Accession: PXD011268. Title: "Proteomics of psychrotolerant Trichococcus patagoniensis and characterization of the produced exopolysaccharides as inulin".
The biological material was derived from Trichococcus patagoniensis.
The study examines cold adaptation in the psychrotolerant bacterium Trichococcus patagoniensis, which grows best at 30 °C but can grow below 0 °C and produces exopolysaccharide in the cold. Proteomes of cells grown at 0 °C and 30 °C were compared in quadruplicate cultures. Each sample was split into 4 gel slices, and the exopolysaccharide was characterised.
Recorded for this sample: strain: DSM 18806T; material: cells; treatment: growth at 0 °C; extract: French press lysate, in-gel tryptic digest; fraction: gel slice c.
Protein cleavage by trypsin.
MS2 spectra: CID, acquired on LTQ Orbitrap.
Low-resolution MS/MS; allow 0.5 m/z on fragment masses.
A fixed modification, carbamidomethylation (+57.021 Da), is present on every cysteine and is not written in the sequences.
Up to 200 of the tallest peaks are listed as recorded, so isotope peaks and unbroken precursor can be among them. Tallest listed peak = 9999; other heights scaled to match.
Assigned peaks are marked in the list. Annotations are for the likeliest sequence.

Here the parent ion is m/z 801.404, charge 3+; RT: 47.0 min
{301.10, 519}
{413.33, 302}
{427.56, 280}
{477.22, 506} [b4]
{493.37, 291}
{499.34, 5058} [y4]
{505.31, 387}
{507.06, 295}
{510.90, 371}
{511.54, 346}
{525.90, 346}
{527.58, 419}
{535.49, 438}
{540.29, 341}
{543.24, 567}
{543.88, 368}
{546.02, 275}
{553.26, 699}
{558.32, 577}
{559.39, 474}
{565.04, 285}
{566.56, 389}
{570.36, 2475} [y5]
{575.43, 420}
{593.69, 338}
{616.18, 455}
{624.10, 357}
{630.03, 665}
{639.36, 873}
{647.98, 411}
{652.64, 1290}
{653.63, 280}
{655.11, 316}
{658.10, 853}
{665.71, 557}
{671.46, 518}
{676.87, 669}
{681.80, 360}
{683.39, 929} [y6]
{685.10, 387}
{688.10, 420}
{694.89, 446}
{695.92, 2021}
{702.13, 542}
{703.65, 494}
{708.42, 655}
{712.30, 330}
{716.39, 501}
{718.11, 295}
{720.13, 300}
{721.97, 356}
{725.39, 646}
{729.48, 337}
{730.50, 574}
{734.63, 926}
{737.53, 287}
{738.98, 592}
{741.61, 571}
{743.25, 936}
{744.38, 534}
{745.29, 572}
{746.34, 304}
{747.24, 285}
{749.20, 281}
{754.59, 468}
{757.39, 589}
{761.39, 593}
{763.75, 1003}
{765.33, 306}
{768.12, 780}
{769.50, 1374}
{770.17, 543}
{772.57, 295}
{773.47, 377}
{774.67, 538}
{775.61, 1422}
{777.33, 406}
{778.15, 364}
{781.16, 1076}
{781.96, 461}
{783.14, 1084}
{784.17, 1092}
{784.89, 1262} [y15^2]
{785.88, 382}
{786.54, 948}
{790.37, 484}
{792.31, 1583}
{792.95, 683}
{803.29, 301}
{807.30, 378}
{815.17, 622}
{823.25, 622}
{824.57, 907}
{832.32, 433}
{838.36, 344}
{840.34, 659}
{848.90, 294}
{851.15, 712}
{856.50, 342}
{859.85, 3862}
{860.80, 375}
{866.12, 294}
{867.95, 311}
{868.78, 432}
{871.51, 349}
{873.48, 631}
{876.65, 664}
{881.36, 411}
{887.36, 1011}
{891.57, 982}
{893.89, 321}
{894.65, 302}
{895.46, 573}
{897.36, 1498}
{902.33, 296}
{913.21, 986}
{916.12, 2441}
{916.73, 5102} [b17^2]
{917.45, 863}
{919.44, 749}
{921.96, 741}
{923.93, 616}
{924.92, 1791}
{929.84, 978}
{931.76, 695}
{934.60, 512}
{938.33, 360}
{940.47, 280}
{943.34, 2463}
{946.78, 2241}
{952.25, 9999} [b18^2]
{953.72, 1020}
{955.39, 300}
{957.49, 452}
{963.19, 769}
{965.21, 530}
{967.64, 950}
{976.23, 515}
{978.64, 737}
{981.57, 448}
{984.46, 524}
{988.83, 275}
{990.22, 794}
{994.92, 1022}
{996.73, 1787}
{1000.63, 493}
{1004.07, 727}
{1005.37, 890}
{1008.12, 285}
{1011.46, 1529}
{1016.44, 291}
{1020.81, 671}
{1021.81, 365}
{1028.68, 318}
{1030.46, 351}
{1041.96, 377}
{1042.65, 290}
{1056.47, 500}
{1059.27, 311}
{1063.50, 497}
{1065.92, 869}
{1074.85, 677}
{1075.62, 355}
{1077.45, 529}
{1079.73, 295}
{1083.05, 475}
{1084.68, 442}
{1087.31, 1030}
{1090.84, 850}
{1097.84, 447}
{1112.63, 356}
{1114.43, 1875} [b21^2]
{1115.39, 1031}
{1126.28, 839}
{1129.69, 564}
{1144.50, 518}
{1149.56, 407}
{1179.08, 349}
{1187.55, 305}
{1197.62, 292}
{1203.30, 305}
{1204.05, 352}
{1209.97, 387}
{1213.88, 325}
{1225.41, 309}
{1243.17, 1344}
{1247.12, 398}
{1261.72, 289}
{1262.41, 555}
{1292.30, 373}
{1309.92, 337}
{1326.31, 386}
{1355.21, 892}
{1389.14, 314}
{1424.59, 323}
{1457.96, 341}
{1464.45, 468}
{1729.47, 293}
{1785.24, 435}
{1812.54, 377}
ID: EFAEENNLDTVSDLAALAPNLR (0.90)
Elemental formula: C103H164N28O38
Calculated mass: 2401.1761 Da
Matched intensity: 19%
Bonds covered: 6 of 21
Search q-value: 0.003
Organism: Trichococcus patagoniensis
Precursor neutral mass: 2401.190 Da
Residues the ladder does not order: E1-E4, E5-N7, L8-A16, P19-L21